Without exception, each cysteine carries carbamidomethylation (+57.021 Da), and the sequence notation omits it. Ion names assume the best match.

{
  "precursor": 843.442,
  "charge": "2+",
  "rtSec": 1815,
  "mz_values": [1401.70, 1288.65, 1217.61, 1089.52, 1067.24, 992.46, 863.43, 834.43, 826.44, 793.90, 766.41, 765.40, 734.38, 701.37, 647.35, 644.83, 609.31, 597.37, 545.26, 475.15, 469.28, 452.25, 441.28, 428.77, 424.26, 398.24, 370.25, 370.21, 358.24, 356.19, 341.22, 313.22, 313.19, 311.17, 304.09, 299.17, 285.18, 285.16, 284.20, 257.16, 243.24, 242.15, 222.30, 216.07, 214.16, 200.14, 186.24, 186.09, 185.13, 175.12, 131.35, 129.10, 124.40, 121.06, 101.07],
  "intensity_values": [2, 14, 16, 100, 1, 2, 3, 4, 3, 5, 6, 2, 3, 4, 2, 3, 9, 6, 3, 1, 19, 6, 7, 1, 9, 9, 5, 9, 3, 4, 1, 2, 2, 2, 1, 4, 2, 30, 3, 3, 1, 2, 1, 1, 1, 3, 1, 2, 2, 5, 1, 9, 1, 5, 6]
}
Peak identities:
ion	m/z
y1	175.12
y6	647.35
y7	734.38
y8	863.43
y9	992.46
y10	1089.52
y10 2+	545.26
y11	1217.61
y11 2+	609.31
y12	1288.65
y12 2+	644.83
y13 2+	701.37
y14 2+	765.40
y15 2+	793.90
b3	285.16
b4	398.24
b5	469.28
b6	597.37
b5-NH3	452.25
a2	129.10
a3	257.16
a4	370.25
a5	441.28
parent-H2O 2+	834.43
LA internal	185.13
GQ internal	186.09
AK internal	200.14
QL-CO internal	214.16
QL internal	242.15
GQL internal	299.17
QLA internal	313.19
LAK internal	313.22
GQLA internal	370.21
Q immonium	101.07
Proposed sequence: VGQLAKPEESSGQTVR
Estimated probability: 99%
PTMs: none; Calculated mass: 1684.8744 Da; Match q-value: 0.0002; From protein: Cytochrome b5 heme-binding domain-containing protein (AXG93_4368s1010, A0A176VZI5); Location: 154-169; Taxon: Marchantia polymorpha; Measured neutral mass: 1684.869 Da

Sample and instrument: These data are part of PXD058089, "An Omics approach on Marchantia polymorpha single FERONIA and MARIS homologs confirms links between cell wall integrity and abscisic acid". Taxon: Marchantia polymorpha. The sample: run type: fraction series; material: thallus with rhizoids; pooled conditions: Tak-1, Tak-2, Mpfer-1, Mpmri-1; extract: strong cation exchange fractionation; fraction: SCX fraction 7. Proteolytic enzyme: trypsin. Spectra from Q Exactive Plus, fragmentation method HCD.